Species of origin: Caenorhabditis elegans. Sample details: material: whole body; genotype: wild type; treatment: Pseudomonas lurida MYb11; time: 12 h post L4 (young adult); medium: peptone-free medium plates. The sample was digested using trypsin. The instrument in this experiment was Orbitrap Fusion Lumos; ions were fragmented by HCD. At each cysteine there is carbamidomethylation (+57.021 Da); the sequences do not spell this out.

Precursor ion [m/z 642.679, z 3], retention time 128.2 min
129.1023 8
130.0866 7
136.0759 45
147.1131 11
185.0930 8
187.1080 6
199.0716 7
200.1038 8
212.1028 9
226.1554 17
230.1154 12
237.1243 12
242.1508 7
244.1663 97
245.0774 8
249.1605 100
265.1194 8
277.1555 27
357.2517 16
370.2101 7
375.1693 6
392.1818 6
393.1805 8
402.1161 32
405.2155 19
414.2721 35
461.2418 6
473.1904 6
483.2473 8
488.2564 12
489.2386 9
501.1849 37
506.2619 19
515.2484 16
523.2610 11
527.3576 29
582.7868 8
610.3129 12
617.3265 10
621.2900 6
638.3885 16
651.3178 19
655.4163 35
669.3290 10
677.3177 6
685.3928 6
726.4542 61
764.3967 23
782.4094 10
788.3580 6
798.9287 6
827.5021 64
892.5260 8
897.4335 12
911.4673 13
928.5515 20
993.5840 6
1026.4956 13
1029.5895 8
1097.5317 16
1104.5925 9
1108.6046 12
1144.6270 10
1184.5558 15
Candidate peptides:
#1 YIQTYLDTTTAQIGLPK, confident, 99%
Mods: none
Share of listed intensity explained: 73%
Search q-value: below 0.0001
Source protein: Peptidase A1 domain-containing protein (asp-14, Q94271)
Protein positions: 251-267
Protein's organism: Caenorhabditis elegans
Precursor neutral mass: 1925.015 Da
Peak annotations: 129.1023 -> y1-H2O; 130.0866 -> y1-NH3; 136.0759 -> immonium Y; 147.1131 -> y1; 200.1038 -> int. AQ; 212.1028 -> int. QT-H2O; 226.1554 -> y2-H2O; 230.1154 -> int. QT; 237.1243 -> int. TY-CO; 242.1508 -> int. IQ; 244.1663 -> y2; 249.1605 -> a2; 265.1194 -> int. TY; 277.1555 -> b2; 357.2517 -> y3; 370.2101 -> int. AQIG; 375.1693 -> int. QTY-H2O; 392.1818 -> int. YLD; 393.1805 -> int. QTY; 405.2155 -> b3; 414.2721 -> y4; 488.2564 -> b4-H2O; 489.2386 -> b4-NH3; 506.2619 -> b4; 527.3576 -> y5; 638.3885 -> y6-NH3; 651.3178 -> b5-H2O; 655.4163 -> y6; 669.3290 -> b5; 726.4542 -> y7; 764.3967 -> b6-H2O; 782.4094 -> b6; 827.5021 -> y8; 897.4335 -> b7; 928.5515 -> y9; 1029.5895 -> y10; 1144.6270 -> y11